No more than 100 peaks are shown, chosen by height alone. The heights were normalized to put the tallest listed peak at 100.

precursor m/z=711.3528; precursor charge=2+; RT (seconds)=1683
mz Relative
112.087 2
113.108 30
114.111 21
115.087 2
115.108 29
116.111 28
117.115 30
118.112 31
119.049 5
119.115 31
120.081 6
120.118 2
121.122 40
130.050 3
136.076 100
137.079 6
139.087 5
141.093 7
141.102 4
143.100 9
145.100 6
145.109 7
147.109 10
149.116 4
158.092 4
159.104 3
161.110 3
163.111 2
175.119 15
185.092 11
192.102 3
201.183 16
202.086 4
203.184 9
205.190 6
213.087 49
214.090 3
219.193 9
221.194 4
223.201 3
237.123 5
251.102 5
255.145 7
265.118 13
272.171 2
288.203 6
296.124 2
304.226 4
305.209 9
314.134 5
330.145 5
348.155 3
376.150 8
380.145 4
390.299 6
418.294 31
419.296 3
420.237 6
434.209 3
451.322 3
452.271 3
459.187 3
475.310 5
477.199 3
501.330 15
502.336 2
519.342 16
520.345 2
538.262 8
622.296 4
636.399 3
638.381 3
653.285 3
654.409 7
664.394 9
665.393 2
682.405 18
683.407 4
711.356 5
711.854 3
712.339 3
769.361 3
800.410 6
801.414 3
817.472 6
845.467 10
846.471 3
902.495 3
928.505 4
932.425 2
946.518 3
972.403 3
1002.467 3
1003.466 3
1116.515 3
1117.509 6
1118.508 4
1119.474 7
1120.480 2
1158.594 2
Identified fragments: 175.12 y1 +R, 272.17 y2 +P, 800.41 y6, 1002.47 y8 +SD, 420.24 b1 +(itraq8)-D, 622.30 b3 +SD, 769.36 b4 +F, 932.43 b5 +Y, 1003.47 b6 +A, 158.09 y1-NH3, 255.15 y2-NH3, 711.36 parent^2, 112.09 immonium R-NH3, 136.08 immonium Y, 305.21 intact tag, 113.11 tag reporter, 114.11 tag reporter, 115.11 tag reporter, 116.11 tag reporter, 117.12 tag reporter, 118.11 tag reporter, 119.12 tag reporter, 120.12 tag reporter, 121.12 tag reporter, 137.08 immonium Y M+1, 711.85 parent^2 M+1, 801.41 y6 M+1
Assignment: (itraq8)-DSDFYAFPR
Confidence in the match: 99%
Modified residues: an iTRAQ 8-plex tag on the N-terminus
Calculated monoisotopic mass: 1420.6930 Da
Intensity explained: 48%
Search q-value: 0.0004
Protein match: Methyltransferase type 11 domain-containing protein (MAE_26770, B0JIK1)
Neutral mass: 1420.691 Da
Stretches of unproven order: S2-D3

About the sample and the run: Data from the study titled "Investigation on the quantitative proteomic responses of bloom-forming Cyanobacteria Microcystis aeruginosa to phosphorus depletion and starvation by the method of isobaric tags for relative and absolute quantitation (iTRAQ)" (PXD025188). The sample derives from Microcystis aeruginosa. Recorded for this sample: strain: FACHB-905; material: cells; medium: BG-11 with varied phosphorus; time: 7 days; mixed conditions: phosphorus 5.4 mg/L (2 replicates), 0.054 mg/L (3 replicates), 0 mg/L (3 replicates); fraction: SCX fraction 5. The digestion used trypsin. Peptides were fragmented with HCD and the spectra were recorded on Q Exactive HF.